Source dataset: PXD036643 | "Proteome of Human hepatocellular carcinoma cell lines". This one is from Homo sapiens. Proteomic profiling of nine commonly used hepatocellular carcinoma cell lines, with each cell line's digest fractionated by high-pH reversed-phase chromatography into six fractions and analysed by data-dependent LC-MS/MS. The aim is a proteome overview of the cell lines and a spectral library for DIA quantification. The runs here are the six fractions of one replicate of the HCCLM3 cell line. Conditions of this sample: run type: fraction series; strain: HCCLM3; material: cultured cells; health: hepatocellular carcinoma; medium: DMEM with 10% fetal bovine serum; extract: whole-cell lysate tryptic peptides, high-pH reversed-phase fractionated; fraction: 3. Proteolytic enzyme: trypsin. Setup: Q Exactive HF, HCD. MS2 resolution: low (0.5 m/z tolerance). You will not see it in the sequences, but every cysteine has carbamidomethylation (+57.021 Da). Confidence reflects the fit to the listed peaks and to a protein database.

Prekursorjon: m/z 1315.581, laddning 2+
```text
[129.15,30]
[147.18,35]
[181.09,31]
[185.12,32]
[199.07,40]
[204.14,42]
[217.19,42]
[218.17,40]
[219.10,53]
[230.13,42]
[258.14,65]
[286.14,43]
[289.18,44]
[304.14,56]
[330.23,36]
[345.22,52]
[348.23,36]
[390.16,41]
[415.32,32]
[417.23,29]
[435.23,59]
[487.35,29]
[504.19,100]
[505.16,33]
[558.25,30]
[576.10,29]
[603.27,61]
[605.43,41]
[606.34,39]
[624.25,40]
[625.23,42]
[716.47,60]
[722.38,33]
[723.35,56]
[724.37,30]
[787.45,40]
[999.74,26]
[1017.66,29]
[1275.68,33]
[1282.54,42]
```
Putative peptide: MSESPTPCSGSSFEETEALVNTAAK
Estimated probability: 0.99
Modified residues: only the fixed ones
Chemical formula: C108H172N28O44S2
Intensity explained: 46%
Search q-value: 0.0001
Taxon: Homo sapiens
Labelled peaks:
```text
[129.15,30] "y1-H2O"
[147.18,35] "y1"
[181.09,31] "none"
[185.12,32] "none"
[199.07,40] "none"
[204.14,42] "none"
[217.19,42] "none"
[218.17,40] "y2"
[219.10,53] "b2"
[230.13,42] "none"
[258.14,65] "none"
[286.14,43] "none"
[289.18,44] "y3"
[304.14,56] "none"
[330.23,36] "none"
[345.22,52] "none"
[348.23,36] "b3"
[390.16,41] "y4"
[415.32,32] "none"
[417.23,29] "b4-H2O"
[435.23,59] "b4"
[487.35,29] "y5-NH3"
[504.19,100] "y5"
[505.16,33] "y5+i"
[558.25,30] "none"
[576.10,29] "none"
[603.27,61] "y6"
[605.43,41] "none"
[606.34,39] "none"
[624.25,40] "none"
[625.23,42] "none"
[716.47,60] "y7"
[722.38,33] "none"
[723.35,56] "none"
[724.37,30] "none"
[787.45,40] "y8"
[999.74,26] "y19(2+)"
[1017.66,29] "y10"
[1275.68,33] "y12"
[1282.54,42] "none"
```